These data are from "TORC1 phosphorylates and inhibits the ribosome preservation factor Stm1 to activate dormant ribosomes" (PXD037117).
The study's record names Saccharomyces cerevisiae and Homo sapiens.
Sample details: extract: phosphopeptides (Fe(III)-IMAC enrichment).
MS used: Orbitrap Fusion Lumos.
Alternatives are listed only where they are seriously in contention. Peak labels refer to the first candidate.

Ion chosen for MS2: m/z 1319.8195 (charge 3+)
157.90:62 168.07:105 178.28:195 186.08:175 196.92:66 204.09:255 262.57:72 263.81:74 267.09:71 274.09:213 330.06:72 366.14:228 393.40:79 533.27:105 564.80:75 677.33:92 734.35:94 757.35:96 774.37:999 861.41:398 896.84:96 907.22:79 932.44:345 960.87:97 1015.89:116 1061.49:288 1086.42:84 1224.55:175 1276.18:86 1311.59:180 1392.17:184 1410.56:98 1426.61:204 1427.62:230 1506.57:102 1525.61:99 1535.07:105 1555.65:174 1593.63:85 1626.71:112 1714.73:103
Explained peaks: none
Plausible peptides: no confident match